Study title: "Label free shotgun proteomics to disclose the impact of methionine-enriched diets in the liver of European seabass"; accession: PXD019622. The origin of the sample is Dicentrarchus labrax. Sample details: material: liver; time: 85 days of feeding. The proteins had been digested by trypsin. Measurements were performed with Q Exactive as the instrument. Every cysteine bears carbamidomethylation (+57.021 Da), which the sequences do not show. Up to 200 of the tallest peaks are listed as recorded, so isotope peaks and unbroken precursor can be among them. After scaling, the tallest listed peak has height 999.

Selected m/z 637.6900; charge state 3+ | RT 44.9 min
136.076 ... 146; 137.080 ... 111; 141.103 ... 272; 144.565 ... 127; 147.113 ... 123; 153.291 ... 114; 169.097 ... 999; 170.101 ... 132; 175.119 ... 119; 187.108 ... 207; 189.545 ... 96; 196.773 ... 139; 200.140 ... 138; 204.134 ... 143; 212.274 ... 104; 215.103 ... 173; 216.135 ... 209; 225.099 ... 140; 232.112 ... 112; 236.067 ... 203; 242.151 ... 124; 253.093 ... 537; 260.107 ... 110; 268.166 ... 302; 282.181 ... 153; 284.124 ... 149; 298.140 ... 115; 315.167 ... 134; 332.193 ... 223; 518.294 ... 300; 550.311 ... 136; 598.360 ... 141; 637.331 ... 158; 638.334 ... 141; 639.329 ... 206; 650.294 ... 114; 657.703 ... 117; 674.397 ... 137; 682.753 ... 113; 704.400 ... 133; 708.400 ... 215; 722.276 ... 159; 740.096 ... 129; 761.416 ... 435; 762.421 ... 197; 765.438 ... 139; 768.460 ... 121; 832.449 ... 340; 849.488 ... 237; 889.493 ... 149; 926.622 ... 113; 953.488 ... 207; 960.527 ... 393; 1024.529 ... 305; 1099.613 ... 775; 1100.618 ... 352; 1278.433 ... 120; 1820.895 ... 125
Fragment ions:
ion	m/z
y1	147.113
y2	204.134
y3	332.193
y4++	216.135
y5	518.294
y7	704.400
y8	761.416
y9	832.449
y12	1099.613
y12++	550.311
y15++	708.400
b2	215.103
y3-NH3	315.167
a2	187.108
internal AVA	242.151
internal PAV	268.166
internal PAI	282.181
internal DPA	284.124
internal PAITSK	598.360
y8 M+1	762.421
y12 M+1	1100.618
Plausible peptides:
- VDPAITSKPAVAGSVSVQGK [99%]
Formula: C83H143N23O28; Monoisotopic mass: 1910.0473 Da; Precursor error: +0.5 ppm; Matched intensity: 42%; Observed mass: 1910.048 Da; Order taken from the database: V1-D2, P3-I5, T6-K8, P9-V11, S14-V15